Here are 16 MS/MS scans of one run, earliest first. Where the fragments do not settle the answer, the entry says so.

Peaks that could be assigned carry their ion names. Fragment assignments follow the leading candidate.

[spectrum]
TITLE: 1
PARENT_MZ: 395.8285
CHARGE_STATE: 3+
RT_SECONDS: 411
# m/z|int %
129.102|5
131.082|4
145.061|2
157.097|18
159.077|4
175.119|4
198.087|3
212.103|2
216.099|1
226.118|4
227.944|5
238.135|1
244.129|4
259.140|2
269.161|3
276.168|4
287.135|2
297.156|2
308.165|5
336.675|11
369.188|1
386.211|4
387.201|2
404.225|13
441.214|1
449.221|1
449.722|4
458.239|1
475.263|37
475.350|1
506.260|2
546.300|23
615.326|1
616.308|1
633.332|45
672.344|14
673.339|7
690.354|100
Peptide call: no reliable match
A peptide near this m/z would explain some peaks: VGSAAQTR, charge 2, m/z 395.21; its peaks: b2 157.097, y1 175.119, b3 244.129, y2 276.168, y3 404.225, y4 475.263, y5 546.300, y6 633.332, y7 690.354

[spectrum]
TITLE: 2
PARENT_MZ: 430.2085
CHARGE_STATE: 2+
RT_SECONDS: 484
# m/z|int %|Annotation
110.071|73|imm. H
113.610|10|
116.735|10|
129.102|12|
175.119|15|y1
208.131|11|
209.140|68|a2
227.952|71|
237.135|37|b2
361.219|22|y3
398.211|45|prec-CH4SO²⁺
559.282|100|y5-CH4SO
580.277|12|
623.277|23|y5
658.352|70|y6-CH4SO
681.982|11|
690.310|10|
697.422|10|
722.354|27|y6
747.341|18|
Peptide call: HVM[Oxidation]DSVR (prob. 0.80)

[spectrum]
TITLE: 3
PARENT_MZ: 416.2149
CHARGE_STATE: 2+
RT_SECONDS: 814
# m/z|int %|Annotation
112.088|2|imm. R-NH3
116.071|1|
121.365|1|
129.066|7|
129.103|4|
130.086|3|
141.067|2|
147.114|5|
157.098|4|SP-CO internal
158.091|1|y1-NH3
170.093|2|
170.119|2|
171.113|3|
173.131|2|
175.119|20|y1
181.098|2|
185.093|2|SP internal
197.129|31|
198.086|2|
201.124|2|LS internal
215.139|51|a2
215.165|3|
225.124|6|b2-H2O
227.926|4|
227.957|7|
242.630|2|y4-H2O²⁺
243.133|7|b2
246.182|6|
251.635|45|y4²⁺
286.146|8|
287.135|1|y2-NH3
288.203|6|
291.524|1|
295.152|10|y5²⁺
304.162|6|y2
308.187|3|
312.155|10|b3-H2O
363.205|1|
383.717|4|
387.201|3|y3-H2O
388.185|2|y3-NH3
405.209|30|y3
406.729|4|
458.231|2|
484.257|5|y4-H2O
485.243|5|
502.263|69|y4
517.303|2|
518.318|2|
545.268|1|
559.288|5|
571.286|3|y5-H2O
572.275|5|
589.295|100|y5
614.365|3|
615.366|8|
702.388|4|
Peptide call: ELSPTER (prob. 0.85); EISPTER (prob. 0.10)
I/L variants: identical fragment masses.
Modified residues: none
Calculated monoisotopic mass: 830.4134 Da
Precursor mass error: +2.2 ppm
Matched intensity: 71%
Stretches of unproven order: E1-L2

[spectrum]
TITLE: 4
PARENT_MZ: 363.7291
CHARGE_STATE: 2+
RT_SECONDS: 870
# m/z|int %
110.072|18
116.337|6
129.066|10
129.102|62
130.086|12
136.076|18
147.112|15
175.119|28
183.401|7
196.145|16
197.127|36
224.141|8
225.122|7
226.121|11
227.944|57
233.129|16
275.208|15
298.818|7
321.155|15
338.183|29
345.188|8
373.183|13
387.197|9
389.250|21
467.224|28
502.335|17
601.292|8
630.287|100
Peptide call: unidentified

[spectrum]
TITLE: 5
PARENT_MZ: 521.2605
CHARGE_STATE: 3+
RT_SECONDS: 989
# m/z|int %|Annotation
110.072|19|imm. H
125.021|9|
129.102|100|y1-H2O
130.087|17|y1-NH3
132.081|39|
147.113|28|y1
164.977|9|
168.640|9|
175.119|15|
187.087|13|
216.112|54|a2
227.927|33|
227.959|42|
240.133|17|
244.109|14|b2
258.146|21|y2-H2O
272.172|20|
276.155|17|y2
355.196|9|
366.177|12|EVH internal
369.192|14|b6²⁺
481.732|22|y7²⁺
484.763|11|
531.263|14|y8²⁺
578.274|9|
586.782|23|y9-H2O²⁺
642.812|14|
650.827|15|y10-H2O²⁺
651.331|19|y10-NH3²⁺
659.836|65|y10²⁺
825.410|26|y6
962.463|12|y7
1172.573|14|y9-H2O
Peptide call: GWKEVHEEYKEK (prob. 0.95)
Modified residues: none
Calculated monoisotopic mass: 1560.7573 Da
Precursor mass error: +1.5 ppm
Matched intensity: 67%
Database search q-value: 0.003
From protein: RNA-binding protein Ro60 (RO60, O08848)
Stretches of unproven order: G1-W2, K3-E4, E7-K10

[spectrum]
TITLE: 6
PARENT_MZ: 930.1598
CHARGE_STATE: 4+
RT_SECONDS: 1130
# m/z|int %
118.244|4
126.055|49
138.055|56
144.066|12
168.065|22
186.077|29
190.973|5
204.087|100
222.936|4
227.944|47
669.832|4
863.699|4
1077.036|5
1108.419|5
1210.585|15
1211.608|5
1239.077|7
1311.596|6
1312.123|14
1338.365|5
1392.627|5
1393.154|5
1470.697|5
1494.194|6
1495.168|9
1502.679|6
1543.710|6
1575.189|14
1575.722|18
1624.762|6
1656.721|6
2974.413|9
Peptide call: no peptide assigned

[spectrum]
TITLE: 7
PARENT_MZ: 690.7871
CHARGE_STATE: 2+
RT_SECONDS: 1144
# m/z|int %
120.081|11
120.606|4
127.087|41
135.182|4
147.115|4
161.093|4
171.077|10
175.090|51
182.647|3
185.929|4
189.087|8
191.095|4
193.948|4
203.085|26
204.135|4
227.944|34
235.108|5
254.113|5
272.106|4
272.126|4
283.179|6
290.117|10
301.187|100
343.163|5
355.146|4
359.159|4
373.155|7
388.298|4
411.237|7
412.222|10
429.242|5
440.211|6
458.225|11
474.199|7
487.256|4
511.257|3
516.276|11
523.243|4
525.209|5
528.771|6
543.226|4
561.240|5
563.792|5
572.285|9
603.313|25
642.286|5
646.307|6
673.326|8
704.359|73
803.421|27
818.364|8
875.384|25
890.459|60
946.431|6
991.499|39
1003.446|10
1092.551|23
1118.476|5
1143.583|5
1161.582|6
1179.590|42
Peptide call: no peptide assigned
A peptide near this m/z would explain some peaks: AMSTTSVTSSQPGK, charge 2, m/z 691.34; its peaks: y1 147.115, b2 203.085, y2 204.135, b3 290.117, y3 301.187, y5 516.276, y6 603.313, y7 704.359, y8 803.421, y9 890.459, y10 991.499, y11 1092.551, y12 1179.590

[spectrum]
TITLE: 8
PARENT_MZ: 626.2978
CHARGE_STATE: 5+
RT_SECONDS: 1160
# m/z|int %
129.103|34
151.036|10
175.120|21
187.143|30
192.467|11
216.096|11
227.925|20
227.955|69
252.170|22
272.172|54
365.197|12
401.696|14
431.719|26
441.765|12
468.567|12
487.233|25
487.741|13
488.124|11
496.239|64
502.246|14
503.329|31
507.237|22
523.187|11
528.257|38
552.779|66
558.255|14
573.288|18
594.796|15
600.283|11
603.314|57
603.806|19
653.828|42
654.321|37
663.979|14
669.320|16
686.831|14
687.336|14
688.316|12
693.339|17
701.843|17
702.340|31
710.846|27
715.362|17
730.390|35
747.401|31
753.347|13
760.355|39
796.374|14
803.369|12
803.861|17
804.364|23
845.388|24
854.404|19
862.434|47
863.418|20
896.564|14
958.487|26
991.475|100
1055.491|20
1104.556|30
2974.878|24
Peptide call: not identified

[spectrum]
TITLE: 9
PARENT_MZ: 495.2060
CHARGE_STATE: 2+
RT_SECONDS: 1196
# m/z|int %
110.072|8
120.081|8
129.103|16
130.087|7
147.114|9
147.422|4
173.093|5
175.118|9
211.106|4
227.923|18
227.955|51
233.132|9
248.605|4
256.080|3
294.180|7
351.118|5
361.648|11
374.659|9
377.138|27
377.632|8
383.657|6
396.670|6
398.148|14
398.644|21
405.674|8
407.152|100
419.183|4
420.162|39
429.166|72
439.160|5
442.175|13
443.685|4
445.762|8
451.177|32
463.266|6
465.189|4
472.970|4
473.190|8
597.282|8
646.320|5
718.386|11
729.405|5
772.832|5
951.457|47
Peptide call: no peptide assigned

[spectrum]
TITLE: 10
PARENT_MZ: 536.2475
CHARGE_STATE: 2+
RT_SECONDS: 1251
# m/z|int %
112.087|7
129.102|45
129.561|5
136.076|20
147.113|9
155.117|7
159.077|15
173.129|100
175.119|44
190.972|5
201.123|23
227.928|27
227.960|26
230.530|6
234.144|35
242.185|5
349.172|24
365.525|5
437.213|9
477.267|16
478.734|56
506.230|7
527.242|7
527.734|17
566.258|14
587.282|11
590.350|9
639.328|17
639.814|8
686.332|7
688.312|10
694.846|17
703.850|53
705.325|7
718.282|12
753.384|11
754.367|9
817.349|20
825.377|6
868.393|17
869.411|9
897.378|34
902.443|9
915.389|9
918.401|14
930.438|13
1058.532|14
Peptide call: unidentified

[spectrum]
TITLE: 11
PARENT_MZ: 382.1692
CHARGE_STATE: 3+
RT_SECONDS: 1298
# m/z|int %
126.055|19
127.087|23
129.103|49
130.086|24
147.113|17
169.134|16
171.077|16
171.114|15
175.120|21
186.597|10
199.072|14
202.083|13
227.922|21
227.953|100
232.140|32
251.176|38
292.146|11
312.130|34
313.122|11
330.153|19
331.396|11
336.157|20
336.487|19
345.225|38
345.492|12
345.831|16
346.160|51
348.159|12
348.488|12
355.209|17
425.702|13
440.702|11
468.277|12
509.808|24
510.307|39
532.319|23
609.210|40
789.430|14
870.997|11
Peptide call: no confident match

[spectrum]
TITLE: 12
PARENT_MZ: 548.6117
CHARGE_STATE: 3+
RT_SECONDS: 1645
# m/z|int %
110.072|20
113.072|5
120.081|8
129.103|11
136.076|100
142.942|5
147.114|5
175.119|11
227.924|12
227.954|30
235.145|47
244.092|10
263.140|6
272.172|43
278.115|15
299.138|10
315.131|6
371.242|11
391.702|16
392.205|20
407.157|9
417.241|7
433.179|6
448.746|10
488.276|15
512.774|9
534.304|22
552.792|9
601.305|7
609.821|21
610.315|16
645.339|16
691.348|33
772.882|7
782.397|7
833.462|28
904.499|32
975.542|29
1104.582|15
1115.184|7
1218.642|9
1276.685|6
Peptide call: unidentified

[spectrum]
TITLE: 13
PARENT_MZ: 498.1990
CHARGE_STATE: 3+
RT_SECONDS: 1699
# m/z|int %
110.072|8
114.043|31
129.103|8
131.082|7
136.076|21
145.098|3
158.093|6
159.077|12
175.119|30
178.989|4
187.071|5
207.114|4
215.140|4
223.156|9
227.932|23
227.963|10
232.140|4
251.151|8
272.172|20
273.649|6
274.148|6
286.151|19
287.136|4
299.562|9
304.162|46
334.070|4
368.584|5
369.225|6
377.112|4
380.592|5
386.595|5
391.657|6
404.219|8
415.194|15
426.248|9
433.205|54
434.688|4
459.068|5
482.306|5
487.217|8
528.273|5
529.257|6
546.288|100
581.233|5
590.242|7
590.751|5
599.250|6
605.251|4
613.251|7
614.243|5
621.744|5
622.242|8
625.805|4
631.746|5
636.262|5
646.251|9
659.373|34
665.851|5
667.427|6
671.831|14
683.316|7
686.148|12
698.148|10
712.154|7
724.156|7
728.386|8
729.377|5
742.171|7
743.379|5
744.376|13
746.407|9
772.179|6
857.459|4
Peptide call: not identified

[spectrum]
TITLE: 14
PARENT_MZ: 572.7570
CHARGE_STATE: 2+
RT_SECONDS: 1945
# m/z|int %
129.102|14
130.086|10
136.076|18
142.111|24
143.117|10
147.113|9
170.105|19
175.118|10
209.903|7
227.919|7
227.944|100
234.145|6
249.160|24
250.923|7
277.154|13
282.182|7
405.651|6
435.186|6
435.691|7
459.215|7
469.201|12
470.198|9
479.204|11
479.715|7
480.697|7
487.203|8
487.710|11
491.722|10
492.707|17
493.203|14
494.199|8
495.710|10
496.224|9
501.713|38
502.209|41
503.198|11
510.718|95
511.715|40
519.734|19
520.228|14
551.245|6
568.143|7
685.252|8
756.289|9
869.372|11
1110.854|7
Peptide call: none found

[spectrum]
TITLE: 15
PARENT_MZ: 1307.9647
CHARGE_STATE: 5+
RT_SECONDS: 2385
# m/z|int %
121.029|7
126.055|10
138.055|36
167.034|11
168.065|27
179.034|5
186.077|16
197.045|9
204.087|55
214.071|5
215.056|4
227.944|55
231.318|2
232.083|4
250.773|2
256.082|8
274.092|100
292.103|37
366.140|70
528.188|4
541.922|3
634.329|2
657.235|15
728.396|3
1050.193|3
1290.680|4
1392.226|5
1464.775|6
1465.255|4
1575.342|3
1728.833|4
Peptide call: no confident match

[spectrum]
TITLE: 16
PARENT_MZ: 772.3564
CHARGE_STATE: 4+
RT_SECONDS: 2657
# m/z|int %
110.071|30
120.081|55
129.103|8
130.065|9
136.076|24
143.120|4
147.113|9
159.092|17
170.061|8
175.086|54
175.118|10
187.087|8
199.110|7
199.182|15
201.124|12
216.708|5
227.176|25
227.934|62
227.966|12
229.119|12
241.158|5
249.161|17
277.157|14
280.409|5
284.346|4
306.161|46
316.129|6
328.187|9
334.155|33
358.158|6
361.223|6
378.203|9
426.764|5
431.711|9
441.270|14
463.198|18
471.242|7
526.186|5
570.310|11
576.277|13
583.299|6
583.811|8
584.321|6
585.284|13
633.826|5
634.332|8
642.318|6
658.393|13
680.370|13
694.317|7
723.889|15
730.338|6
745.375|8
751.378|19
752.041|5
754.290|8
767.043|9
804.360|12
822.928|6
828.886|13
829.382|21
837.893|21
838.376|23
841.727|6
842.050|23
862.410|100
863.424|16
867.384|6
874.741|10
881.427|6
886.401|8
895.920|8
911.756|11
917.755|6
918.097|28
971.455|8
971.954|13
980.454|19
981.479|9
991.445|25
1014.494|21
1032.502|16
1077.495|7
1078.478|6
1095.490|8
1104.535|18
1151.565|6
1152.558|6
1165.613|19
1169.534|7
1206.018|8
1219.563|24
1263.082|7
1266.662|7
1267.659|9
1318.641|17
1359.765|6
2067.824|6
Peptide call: unassigned

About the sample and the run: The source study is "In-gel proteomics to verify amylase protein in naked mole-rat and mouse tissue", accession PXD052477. The study's record names Mus musculus and Heterocephalus glaber. Sample details: extract: in-gel tryptic digest. Proteins were subjected to digestion with trypsin. The measurements used Orbitrap Exploris 480 as the mass spectrometer and HCD for fragmentation.